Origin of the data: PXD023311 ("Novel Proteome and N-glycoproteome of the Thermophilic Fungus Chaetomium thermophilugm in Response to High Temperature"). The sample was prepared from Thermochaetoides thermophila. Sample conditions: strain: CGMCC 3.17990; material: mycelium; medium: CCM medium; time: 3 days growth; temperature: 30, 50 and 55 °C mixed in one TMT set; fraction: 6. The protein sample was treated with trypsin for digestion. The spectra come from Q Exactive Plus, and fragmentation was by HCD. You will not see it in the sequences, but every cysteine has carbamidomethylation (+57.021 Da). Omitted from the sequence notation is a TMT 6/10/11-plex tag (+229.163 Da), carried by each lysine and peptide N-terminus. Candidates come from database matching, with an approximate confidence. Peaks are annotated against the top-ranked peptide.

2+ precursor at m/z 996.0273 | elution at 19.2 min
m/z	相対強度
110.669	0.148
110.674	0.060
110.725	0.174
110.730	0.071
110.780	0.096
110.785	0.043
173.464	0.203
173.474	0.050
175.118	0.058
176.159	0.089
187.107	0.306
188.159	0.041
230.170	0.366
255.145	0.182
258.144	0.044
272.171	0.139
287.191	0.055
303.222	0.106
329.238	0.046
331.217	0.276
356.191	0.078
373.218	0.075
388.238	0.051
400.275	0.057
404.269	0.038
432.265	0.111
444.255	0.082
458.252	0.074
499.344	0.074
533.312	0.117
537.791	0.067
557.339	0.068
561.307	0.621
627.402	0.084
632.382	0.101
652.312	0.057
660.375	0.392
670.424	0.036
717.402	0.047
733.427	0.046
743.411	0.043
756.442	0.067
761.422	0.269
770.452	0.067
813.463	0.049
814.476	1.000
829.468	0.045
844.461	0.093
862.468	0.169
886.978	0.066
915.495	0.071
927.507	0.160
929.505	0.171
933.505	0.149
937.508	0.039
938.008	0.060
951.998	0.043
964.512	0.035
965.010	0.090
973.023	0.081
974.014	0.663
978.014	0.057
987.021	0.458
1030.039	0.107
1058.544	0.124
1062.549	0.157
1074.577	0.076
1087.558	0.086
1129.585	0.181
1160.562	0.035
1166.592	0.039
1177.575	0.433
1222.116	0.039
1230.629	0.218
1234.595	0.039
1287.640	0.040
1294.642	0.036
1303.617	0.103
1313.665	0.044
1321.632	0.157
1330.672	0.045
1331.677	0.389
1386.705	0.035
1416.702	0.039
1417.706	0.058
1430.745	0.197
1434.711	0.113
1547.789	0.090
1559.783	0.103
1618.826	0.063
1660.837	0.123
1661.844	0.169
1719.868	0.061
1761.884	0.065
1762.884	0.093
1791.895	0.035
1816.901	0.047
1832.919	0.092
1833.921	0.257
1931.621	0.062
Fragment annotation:
- 175.118: y1 +R
- 272.171: y2 +P
- 373.218: y3 +T
- 444.255: y4 +A
- 557.339: y5 +I
- 670.424: y6 +L
- 814.476: y8 +GS
- 929.505: y9 +D
- 1058.544: y10 +E
- 1129.585: y11 +A
- 1230.629: y12 +T
- 1331.677: y13 +T
- 1430.745: y14 +V
- 1559.783: y15 +E
- 1660.837: y16 +T
- 331.217: b1 +T
- 432.265: b2 +T
- 561.307: b3 +E
- 660.375: b4 +V
- 761.422: b5 +T
- 862.468: b6 +T
- 933.505: b7 +A
- 1062.549: b8 +E
- 1177.575: b9 +D
- 1234.595: b10 +G
- 1321.632: b11 +S
- 1434.711: b12 +L
- 1547.789: b13 +I
- 1618.826: b14 +A
- 1719.868: b15 +T
- 255.145: y2-NH3
- 356.191: y3-NH3
- 1313.665: y13-H2O
- 743.411: b5-H2O
- 844.461: b6-H2O
- 915.495: b7-H2O
- 1303.617: b11-H2O
- 1416.702: b12-H2O
- 303.222: a1
- 404.269: a2
- 533.312: a3
- 632.382: a4
- 733.427: a5
- 987.021: parent-H2O^2+
- 258.144: int GSL
- 230.170: intact tag
- 1417.706: b12-H2O iso1
- 1661.844: y16 iso1
What it could be:
* TTEVTTAEDGSLIATPR [confident]
Mods: only the fixed ones
Molecular formula: C81[13C]4H144N21[15N]O32
Error: -1.1 ppm
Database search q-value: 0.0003
Protein match: inositol-3-phosphate synthase (CTHT_0052500, G0SDP4)
Residues: 63-79
Measured neutral mass: 1990.040 Da
Residues the ladder does not order: none